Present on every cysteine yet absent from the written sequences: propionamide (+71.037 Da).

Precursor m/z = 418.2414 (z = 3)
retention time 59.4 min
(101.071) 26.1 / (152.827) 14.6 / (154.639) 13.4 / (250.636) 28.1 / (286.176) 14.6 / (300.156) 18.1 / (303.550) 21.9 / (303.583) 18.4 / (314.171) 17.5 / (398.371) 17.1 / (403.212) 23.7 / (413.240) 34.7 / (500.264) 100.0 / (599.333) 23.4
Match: VAEILQVPPMR
P(correct): 99%
Matched intensity: 73% | Bonds covered: 5 of 10 | Observed mass: 1251.702 Da | Residues the ladder does not order: V1-E3, L5-Q6, P9-R11
Identified fragments: Imm-Q 101.071 | y4++ 250.636 | b3 300.156 | internal AEI 314.171 | y3 403.212 | b4 413.240 | y4 500.264 | y5 599.333

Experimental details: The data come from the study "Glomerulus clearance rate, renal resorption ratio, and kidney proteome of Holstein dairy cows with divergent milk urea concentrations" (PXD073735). The sample was prepared from Bos taurus. Sample details: strain: German Holstein; material: kidney cortex and medulla; medium: total mixed ration, 15% crude protein. Peptides were produced with trypsin as the protease. Instrument = Q Exactive HF.